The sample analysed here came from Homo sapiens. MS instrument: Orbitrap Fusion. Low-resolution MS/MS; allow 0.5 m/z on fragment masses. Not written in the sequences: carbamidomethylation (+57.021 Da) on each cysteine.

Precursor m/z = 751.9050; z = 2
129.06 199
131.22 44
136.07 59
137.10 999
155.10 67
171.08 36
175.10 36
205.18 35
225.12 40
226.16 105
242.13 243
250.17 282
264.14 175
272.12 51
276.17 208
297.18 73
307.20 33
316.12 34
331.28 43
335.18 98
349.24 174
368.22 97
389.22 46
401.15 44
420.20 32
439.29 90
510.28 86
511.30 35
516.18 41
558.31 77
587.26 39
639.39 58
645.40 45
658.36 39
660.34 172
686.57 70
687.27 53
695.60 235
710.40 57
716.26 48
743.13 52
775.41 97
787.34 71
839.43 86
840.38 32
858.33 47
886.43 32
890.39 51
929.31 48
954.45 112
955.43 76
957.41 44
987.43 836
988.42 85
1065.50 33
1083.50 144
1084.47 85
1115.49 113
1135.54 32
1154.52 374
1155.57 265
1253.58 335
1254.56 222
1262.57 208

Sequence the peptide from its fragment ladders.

A neutral mass of 1501.795 Da follows from the precursor at m/z 751.9050 with charge 2+.

y ions in order from the C-terminus, measured from water plus a proton (19.018):
y? 155.10: +136.08 = a stretch that the mass alone does not identify
y? 226.16: +71.06 = A
y? 297.18: +71.02 = A
y? 368.22: +71.04 = A
y? 439.29: +71.07 = A
y? 510.28: +70.99 = A
y? 710.40: +200.12 = a gap that may be A + E, or L/I + S, or T + V (this step gives no order)
y? 839.43: +129.03 = E
y? 954.45: +115.02 = D
y? 1083.50: +129.05 = E
y? 1154.52: +71.02 = A
y? 1253.58: +99.06 = V
What is left from the last y ion to MH+: 249.22 = a stretch that the mass alone does not identify

Reading the b ions from the N-terminus, with a proton (1.007) as the start:
b? 250.17: +249.16 = a stretch that the mass alone does not identify
b? 349.24: +99.07 = V
b? 1135.54: +786.30 = a stretch that the mass alone does not identify

From these steps alone: [249.16 Da]VAEDE[200.12 Da]AAAAA[136.08 Da].

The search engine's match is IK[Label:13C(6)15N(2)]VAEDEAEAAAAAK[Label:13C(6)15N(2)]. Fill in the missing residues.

IK[Label:13C(6)15N(2)] accounts for the 249.16 gap (calc. 249.193).
AE accounts for the 200.12 gap (calc. 200.080).
K[Label:13C(6)15N(2)] accounts for the 136.08 gap (calc. 136.109).
Calculated mass 1501.796 Da; observed 1501.795 Da.

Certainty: secure
Peak assignments: 155.10 = y_1; 226.16 = y_2; 297.18 = y_3; 368.22 = y_4; 439.29 = y_5; 510.28 = y_6; 710.40 = y_8; 839.43 = y_9; 954.45 = y_10; 1083.50 = y_11; 1154.52 = y_12; 1253.58 = y_13; 695.60 = y_14 2+; 250.17 = b_2; 349.24 = b_3; 1135.54 = b_11; 137.10 = y_1-H2O; 1065.50 = y_11-H2O; 331.28 = b_3-H2O; 775.41 = b_7-H2O; 511.30 = y_6 13C; 840.38 = y_9 13C; 955.43 = y_10 13C; 1084.47 = y_11 13C; 1155.57 = y_12 13C; 1254.56 = y_13 13C